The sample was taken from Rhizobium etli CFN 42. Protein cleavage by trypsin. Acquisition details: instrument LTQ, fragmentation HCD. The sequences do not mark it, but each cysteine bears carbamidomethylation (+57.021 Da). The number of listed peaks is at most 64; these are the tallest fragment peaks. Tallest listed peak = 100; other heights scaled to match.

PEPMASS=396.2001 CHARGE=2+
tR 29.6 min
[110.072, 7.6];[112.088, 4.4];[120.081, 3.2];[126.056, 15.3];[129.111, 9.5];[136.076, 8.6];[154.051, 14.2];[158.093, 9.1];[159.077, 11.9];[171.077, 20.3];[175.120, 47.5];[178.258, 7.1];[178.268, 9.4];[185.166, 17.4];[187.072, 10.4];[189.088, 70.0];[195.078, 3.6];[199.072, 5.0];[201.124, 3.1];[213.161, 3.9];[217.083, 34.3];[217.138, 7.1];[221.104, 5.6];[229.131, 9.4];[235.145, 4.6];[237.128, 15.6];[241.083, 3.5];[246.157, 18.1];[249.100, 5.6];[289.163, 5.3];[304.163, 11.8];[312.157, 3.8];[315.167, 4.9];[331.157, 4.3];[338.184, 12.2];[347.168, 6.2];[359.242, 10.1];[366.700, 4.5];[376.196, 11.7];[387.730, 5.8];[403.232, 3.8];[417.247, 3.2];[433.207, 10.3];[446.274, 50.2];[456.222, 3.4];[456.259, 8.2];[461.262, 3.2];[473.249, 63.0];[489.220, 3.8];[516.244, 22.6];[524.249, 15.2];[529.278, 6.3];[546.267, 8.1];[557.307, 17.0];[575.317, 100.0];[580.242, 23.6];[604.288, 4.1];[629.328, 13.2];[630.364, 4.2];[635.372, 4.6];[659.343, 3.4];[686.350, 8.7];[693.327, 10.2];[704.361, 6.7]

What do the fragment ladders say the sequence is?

In neutral form, the 2+ precursor at m/z 396.2001 has a mass of 790.386 Da.

y series, C-terminal end first, starting from the mass of water plus a proton (19.018):
y1 175.120: +156.102 = R
y2 246.157: +71.037 = A
y3 359.242: +113.085 = L/I
y4 446.274: +87.032 = S
y5 575.317: +129.043 = E
y6 704.361: +129.044 = E
Difference between MH+ and the last y ion: 87.03 = S

Record: peptide SEESLAR, matched; mass 790.382 Da, calculated. The ladders do not distinguish L from I.

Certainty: firm
Fragment assignments: 112.09 [immonium R-NH3]; 158.09 [y1-NH3]; 175.12 [y1]; 189.09 [a2]; 199.07 [b2-H2O]; 201.12 [int(SL)]; 217.08 [b2]; 229.13 [y2-NH3]; 246.16 [y2]; 359.24 [y3]; 446.27 [y4]; 557.31 [y5-H2O]; 575.32 [y5]; 686.35 [y6-H2O]; 704.36 [y6]